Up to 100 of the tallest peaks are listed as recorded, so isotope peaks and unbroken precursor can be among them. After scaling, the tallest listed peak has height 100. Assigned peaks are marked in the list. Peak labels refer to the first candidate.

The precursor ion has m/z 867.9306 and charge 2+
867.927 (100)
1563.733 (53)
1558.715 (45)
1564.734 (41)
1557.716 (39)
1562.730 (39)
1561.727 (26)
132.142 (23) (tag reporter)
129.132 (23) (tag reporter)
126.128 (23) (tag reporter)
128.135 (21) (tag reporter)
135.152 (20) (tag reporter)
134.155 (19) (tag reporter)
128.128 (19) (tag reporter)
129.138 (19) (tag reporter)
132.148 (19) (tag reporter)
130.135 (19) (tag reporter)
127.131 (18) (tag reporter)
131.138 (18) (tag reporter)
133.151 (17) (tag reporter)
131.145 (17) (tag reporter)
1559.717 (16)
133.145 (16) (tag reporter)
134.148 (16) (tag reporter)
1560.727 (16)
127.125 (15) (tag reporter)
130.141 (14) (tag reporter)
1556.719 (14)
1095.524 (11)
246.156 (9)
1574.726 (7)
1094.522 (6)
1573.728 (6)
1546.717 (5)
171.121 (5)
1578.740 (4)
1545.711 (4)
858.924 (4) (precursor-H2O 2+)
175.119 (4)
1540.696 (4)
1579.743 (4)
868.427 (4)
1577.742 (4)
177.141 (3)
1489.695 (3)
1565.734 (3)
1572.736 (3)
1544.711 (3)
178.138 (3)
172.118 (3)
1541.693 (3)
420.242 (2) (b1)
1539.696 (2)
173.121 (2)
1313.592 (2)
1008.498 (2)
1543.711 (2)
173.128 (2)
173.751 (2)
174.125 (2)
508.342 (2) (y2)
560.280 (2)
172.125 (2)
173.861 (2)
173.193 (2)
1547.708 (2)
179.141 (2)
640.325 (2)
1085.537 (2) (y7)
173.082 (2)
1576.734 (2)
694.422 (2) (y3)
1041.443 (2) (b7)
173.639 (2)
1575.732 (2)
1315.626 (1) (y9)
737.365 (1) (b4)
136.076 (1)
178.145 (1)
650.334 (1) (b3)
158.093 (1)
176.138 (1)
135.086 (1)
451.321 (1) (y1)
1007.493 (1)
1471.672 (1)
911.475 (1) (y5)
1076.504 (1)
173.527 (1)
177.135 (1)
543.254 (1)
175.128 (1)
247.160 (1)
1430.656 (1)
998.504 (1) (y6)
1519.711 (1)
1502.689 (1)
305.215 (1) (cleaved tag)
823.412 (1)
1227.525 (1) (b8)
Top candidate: (tmtpro)-DTESSGC(cam)WGK(tmtpro)
Match confidence: 0.90
Close rivals: none
Molecular formula: C61[13C]14H117N15[15N]4O25S
Calculated monoisotopic mass: 1733.8540 Da
Precursor mass error: -4.2 ppm
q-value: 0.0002
From protein: Catenin delta-2 (Ctnnd2, O35927)
Organism: Mus musculus
Measured neutral mass: 1733.847 Da
Order taken from the database: T2-E3, G6-C7

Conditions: Material from Mus musculus was analysed. Conditions of this sample: extract: streptavidin-enriched biotinylated proteins; fraction: fraction 5. Protein cleavage by trypsin. Dissociation method: HCD.